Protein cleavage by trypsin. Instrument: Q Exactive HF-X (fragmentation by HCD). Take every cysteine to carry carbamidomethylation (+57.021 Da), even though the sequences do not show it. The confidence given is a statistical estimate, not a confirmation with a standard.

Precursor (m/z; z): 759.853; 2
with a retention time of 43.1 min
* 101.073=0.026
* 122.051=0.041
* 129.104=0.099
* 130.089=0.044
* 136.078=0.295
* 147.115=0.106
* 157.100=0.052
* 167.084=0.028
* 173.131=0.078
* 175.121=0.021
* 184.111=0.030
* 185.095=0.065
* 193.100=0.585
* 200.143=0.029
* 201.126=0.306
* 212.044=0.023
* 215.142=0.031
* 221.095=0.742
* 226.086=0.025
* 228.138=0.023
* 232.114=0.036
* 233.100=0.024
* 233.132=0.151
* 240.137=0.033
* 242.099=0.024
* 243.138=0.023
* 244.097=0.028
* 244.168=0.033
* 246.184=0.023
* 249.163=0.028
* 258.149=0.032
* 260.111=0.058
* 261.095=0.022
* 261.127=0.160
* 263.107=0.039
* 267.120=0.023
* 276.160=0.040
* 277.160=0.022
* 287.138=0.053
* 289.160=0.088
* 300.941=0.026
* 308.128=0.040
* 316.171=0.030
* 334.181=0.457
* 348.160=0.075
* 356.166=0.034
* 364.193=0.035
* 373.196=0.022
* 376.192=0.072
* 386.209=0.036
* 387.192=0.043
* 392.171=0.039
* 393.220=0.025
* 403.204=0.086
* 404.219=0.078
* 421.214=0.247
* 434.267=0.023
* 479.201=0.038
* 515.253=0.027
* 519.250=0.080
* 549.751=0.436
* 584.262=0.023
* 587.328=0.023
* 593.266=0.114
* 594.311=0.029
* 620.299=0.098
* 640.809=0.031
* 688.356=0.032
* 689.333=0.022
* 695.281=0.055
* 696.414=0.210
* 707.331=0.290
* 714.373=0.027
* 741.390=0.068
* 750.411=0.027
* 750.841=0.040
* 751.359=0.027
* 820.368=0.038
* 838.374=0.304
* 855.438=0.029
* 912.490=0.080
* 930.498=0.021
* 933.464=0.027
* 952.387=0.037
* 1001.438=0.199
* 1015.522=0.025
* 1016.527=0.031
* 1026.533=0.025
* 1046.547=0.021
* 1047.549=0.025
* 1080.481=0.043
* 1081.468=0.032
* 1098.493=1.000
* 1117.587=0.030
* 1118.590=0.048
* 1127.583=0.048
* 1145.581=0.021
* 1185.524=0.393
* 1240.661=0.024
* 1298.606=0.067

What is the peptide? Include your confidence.
GYLSPYMSTDQEK, probability 0.99

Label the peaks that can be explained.
Q immonium 101.073 | y1-H2O 129.104 | y1-NH3 130.089 | Y immonium 136.078 | y1 147.115 | int(SP-CO) 157.100 | int(SP-H2O) 167.084 | int(LS-CO) 173.131 | int(SP) 185.095 | a2 193.100 | int(LS) 201.126 | b2 221.095 | int(PY-CO) 233.132 | int(DQ) 244.097 | int(YL-CO) 249.163 | y2-H2O 258.149 | int(PY) 261.127 | y2 276.160 | int(YL) 277.160 | b3-H2O 316.171 | b3 334.181 | int(SPY) 348.160 | int(YLS) 364.193 | y3-H2O 386.209 | y3-NH3 387.192 | int(PYM) 392.171 | a4 393.220 | b4-H2O 403.204 | y3 404.219 | b4 421.214 | int(SPYM) 479.201 | y4 519.250 | y9^2 549.751 | y10-H2O^2 584.262 | y10^2 593.266 | y5 620.299 | y11-H2O^2 640.809 | int(PYMSTD) 695.281 | y6 707.331 | y7-H2O 820.368 | y7 838.374 | y8 1001.438 | y9-H2O 1080.481 | y9-NH3 1081.468 | y9 1098.493 | y10 1185.524 | y11 1298.606

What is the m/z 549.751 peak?
Identity of m/z 549.751: y9^2 - the last 9 residues (PYMSTDQEK), charge 2+.

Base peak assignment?
The annotation at m/z 1098.493 is y9, which stands for the last 9 residues (PYMSTDQEK), charge 1+.